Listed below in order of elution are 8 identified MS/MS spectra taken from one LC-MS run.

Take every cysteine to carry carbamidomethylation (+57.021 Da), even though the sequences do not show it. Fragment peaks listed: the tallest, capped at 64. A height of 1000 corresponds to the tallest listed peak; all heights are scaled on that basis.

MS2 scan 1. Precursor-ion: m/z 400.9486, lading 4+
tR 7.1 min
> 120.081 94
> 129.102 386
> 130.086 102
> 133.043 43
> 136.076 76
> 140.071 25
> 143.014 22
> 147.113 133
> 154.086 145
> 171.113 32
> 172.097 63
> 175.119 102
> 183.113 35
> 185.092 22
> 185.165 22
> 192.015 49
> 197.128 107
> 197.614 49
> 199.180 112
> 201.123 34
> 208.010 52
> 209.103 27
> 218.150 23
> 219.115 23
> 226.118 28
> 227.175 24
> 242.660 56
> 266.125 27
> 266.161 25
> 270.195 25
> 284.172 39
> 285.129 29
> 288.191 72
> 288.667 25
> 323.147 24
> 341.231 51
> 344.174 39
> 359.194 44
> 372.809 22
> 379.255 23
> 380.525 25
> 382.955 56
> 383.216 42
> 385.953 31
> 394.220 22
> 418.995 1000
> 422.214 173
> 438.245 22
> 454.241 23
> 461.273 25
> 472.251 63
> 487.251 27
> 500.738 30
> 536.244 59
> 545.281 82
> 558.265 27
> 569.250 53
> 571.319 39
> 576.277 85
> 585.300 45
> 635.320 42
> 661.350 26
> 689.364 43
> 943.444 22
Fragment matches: 147.113 = y1, 284.172 = y2, 270.195 = b2, 341.231 = b3, 585.300 = b5, 943.444 = b8, 500.738 = b9^2, 129.102 = y1-H2O, 130.086 = y1-NH3, 266.161 = y2-H2O, 438.245 = y4-CH4SO
Rank 1: RLAEDDKDGVM(ox)AHK
Chance of being right: 90%

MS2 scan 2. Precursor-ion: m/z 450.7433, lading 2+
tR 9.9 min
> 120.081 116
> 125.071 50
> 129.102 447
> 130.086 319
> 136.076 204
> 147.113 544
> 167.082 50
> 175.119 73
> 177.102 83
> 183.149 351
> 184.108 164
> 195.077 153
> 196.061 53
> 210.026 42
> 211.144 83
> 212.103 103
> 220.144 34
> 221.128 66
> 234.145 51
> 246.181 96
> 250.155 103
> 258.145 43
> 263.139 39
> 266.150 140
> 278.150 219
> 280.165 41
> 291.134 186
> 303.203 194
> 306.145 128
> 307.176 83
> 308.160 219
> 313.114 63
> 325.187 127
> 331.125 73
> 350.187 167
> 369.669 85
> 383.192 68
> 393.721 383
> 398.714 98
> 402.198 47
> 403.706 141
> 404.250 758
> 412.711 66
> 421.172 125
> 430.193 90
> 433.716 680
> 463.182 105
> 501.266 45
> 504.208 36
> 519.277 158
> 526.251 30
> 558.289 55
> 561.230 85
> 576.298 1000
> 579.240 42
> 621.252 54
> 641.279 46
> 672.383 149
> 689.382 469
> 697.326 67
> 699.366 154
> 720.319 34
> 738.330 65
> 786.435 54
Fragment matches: 147.113 = y1, 246.181 = y2, 303.203 = y3, 404.250 = y4, 519.277 = y5, 576.298 = y6, 689.382 = y7, 786.435 = y8, 393.721 = y8^2, 212.103 = b2, 325.187 = b3, 129.102 = y1-H2O, 130.086 = y1-NH3, 501.266 = y5-H2O, 558.289 = y6-H2O, 195.077 = b2-NH3, 307.176 = b3-H2O, 308.160 = b3-NH3, 184.108 = a2, 183.149 = internal-PI-CO, 211.144 = internal-PI, 258.145 = internal-TGV, 331.125 = internal-GDTG, 383.192 = internal-PIGD
Rank 1: NPIGDTGVK
Chance of being right: 99%

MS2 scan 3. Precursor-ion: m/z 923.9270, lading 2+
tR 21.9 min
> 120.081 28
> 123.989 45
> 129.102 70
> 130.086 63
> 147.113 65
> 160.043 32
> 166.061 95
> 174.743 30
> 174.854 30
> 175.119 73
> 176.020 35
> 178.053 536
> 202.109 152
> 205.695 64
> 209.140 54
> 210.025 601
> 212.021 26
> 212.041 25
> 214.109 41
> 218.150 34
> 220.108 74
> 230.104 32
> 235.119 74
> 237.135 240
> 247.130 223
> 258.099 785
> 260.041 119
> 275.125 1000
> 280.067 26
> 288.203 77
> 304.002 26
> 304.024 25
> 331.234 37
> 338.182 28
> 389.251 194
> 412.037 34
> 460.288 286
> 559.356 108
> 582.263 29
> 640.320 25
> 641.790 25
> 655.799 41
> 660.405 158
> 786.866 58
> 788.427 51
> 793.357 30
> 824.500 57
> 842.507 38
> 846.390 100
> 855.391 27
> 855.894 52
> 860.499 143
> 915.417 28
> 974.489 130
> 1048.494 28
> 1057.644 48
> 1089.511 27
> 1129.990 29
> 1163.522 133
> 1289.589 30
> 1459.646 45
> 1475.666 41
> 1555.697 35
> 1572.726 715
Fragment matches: 1089.511 = y9, 1289.589 = y11, 1475.666 = y12, 1572.726 = y13, 786.866 = y13^2, 855.391 = y14^2, 275.125 = b2, 1555.697 = y13-NH3, 846.390 = y14-H2O^2, 247.130 = a2, 915.417 = precursor-NH3^2, 640.320 = internal-PWAER, 120.081 = immonium F, 855.894 = y14^2 M+1
Rank 1: HHPWAERPSSHDFMI
Chance of being right: 90%

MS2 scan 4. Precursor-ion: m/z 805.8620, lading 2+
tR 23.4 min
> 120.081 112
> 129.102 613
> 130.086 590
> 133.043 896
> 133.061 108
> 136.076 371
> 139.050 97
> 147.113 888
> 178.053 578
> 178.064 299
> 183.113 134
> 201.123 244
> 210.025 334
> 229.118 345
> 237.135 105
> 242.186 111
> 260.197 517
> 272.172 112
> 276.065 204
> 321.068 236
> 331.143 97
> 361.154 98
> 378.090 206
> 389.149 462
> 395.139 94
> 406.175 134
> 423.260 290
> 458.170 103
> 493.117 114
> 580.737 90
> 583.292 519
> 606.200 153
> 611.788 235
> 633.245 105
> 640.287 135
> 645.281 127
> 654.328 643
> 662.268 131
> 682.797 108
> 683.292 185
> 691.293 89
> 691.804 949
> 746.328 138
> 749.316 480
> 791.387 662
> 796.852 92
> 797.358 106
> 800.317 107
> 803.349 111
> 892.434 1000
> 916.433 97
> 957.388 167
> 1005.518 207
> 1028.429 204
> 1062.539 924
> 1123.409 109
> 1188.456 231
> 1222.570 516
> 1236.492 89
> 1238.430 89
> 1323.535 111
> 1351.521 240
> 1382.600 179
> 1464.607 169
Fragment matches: 147.113 = y1, 260.197 = y2, 423.260 = y3, 583.292 = y4, 654.328 = y5, 791.387 = y6, 892.434 = y7, 1005.518 = y8, 1062.539 = y9, 1222.570 = y10, 611.788 = y10^2, 1382.600 = y11, 691.804 = y11^2, 749.316 = y12^2, 229.118 = b2, 389.149 = b3, 606.200 = b5, 957.388 = b8, 1028.429 = b9, 1188.456 = b10, 1351.521 = b11, 1464.607 = b12, 129.102 = y1-H2O, 130.086 = y1-NH3, 242.186 = y2-H2O, 682.797 = y11-H2O^2, 683.292 = y11-NH3^2, 201.123 = a2, 361.154 = a3, 1323.535 = a11, 796.852 = precursor-H2O^2, 276.065 = internal-DC, 321.068 = internal-CC, 331.143 = internal-CGL, 378.090 = internal-CCG, 395.139 = internal-ACY, 493.117 = internal-DCCG, 133.043 = immonium C(cam), 136.076 = immonium Y, 797.358 = precursor-H2O^2 M+1
Rank 1: LDCCGLTHACYLK
Chance of being right: 99%

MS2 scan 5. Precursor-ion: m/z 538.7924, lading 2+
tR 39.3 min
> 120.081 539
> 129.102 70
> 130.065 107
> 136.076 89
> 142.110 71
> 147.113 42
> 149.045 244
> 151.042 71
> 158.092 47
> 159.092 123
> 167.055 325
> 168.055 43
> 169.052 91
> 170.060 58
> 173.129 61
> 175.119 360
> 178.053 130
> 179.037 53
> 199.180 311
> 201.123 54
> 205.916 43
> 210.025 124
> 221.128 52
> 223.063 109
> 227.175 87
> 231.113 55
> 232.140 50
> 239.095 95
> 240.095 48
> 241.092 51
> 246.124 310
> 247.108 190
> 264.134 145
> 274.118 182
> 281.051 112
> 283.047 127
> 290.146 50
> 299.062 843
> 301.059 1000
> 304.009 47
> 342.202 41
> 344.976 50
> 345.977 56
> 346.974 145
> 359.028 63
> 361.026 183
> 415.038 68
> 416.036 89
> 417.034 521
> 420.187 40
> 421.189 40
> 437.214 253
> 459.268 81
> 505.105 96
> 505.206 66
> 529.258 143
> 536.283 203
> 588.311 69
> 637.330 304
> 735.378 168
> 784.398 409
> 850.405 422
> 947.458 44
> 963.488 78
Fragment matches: 175.119 = y1, 232.140 = y2, 459.268 = y4, 588.311 = y5, 735.378 = y6, 850.405 = y7, 963.488 = y8, 227.175 = b2, 342.202 = b3, 158.092 = y1-NH3, 199.180 = a2, 120.081 = immonium F
Rank 1: LLDFEQVGR
Chance of being right: 99%

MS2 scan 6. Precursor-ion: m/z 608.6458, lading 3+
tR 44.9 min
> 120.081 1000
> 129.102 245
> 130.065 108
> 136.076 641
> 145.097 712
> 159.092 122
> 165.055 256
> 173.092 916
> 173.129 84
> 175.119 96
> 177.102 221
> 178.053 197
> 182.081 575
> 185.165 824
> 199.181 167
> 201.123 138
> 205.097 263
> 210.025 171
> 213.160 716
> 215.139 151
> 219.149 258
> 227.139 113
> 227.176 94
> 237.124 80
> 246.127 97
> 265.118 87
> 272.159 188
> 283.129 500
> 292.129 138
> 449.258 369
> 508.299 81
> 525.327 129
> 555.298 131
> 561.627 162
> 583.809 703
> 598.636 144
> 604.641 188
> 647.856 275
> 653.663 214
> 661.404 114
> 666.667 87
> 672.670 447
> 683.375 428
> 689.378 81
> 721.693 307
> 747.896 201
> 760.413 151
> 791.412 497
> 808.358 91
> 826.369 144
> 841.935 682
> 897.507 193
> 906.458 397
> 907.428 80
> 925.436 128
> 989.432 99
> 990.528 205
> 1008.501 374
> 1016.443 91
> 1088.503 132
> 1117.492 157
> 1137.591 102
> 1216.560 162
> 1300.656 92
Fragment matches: 182.081 = y1, 283.129 = y2, 213.160 = b2, 1137.591 = b12, 1300.656 = b13, 265.118 = y2-H2O, 185.165 = a2, 136.076 = immonium Y
Rank 1: LVVTGSGEHASVYQITY
Chance of being right: 90%

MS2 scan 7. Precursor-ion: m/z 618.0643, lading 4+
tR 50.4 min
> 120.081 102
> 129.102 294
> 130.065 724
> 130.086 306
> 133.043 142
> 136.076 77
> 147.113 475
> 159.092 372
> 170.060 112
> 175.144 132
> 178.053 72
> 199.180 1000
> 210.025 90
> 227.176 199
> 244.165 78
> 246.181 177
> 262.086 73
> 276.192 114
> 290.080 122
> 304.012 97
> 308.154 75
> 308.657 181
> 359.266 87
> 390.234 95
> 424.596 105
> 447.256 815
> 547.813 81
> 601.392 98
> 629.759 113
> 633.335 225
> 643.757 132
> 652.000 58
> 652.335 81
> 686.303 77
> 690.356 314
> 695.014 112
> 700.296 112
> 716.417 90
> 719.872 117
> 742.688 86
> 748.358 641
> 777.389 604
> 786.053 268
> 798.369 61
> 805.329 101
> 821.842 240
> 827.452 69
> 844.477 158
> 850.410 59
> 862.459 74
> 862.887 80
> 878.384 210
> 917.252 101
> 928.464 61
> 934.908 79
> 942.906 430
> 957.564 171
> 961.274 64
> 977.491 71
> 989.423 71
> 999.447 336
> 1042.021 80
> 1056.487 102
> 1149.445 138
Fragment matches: 147.113 = y1, 246.181 = y2, 359.266 = y3, 601.392 = y5, 716.417 = y6, 844.477 = y7, 957.564 = y8, 547.813 = y9^2, 719.872 = y12^2, 977.491 = y16^2, 652.000 = y16^3, 1042.021 = y17^2, 695.014 = y17^3, 748.358 = y18^3, 786.053 = y19^3, 227.176 = b2, 129.102 = y1-H2O, 130.086 = y1-NH3, 827.452 = y7-NH3, 199.180 = a2, 133.043 = immonium C(cam), 652.335 = y16^3 M+1
Rank 1: LLCEVMREPSCHLQDLELVK
Chance of being right: 99%

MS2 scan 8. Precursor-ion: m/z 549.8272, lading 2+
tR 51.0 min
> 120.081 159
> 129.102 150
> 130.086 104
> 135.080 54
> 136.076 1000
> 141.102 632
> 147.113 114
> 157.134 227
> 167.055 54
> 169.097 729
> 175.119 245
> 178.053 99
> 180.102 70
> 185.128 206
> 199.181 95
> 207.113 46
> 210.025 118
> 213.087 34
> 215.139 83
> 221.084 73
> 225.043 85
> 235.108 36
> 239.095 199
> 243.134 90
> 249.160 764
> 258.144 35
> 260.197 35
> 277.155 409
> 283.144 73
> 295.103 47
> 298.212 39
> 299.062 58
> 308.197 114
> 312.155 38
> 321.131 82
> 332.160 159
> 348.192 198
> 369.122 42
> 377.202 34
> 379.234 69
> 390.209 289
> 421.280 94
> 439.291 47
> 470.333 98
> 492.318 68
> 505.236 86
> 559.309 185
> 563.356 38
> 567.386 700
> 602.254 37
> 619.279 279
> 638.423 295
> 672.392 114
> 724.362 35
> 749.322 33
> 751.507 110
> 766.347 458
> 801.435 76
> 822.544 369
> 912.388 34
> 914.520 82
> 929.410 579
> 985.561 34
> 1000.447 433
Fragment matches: 147.113 = y1, 559.309 = y5, 672.392 = y6, 801.435 = y7, 914.520 = y8, 985.561 = y9, 185.128 = b2, 298.212 = b3, 129.102 = y1-H2O, 130.086 = y1-NH3, 157.134 = a2
Rank 1: LALELPDVTK
Chance of being right: 90%

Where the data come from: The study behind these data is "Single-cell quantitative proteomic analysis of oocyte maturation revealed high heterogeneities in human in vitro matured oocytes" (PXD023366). Organism: Homo sapiens. The sample: material: oocyte (single cell); time: metaphase II; treatment: in vivo maturation. Digestion of the proteins employed trypsin. Fragment spectra were generated by HCD and measured on Q Exactive HF.